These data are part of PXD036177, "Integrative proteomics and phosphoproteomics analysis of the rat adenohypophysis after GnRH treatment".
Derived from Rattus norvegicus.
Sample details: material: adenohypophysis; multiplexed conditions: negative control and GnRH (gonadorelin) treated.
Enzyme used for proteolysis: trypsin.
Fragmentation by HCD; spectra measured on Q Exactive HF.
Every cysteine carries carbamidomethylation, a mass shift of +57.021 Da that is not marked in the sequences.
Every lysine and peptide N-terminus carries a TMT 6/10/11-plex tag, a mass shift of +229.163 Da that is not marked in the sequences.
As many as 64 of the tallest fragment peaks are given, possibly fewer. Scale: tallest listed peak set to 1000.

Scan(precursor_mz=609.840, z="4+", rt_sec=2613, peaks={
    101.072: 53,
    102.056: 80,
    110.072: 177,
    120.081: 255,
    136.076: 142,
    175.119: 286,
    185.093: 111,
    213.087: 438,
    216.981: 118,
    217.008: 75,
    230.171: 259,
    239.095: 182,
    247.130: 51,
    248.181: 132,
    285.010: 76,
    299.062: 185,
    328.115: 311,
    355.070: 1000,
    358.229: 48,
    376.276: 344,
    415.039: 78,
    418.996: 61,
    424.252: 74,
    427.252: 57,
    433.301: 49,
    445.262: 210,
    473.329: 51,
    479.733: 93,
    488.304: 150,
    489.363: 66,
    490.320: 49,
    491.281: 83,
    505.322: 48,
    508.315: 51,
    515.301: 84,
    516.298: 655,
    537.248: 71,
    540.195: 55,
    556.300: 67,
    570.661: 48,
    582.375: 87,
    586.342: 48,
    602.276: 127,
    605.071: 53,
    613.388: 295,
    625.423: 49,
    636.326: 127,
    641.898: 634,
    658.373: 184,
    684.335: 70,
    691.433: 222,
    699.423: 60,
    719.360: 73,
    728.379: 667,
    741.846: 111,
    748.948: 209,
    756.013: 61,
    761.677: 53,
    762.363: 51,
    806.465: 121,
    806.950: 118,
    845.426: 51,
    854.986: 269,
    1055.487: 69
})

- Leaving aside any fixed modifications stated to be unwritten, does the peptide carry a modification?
  None.

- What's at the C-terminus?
  That is arginine (R).

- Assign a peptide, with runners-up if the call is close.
  1. GASAPDPDDVGPLKPCLLR: 99%

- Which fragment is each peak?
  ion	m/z
y1	175.119
y5	658.373
y6^2+	508.315
y8^2+	613.388
y9^2+	641.898
y10^2+	691.433
y11^2+	748.948
y12^2+	806.465
y13^2+	854.986
b2	358.229
b3	445.262
b4	516.298
b6	728.379
b9	1055.487
b3-H2O	427.252
a4	488.304
DPD internal	328.115
PDPDD internal	540.195
GPLK internal	625.423
cleaved tag	230.171

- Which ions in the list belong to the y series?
  y1, y5, y6, y8, y9, y10, y11, y12 and y13.